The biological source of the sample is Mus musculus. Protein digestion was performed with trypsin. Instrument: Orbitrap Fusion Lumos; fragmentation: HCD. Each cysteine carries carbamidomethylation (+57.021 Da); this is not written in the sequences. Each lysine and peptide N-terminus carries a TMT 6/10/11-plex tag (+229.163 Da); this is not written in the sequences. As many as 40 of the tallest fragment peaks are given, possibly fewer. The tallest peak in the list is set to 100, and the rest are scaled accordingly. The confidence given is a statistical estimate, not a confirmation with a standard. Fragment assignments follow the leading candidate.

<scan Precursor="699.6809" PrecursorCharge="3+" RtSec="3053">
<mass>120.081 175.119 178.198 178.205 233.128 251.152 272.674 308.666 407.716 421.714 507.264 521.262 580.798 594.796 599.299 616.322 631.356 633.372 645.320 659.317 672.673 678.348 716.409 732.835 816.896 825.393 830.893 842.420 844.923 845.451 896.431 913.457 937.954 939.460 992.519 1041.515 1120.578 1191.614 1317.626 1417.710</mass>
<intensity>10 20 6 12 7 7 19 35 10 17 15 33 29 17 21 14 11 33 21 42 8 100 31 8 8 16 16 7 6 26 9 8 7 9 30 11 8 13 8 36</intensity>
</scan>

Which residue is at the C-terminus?
Arginine (R)

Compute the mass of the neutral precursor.
Result 2096.021 Da; calc: (m/z − 1.00728) × 3.

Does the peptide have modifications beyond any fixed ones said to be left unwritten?
Yes, it has oxidation on M10.

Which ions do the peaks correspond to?
175.119  y1 +R
633.372  y5
251.152  b2 2+ +DR
616.322  b3 +D
308.666  b3 2+
842.420  b5 +PE
421.714  b5 2+
913.457  b6 +A
1041.515  b7 +Q
521.262  b7 2+
594.796  b8 2+ +F
1317.626  b9 +E
659.317  b9 2+
732.835  b10 2+ +M[Oxidation]
716.409  y6-CH4SO
845.451  y7-CH4SO
992.519  y8-CH4SO
1120.578  y9-CH4SO
1191.614  y10-CH4SO
1417.710  y12-CH4SO
599.299  b3-NH3
825.393  b5-NH3
896.431  b6-NH3
678.348  p-CH4SO 3+
120.081  imm(F)

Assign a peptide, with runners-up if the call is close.
DRDPEAQFEM[Oxidation]PYVVR, confident, 99%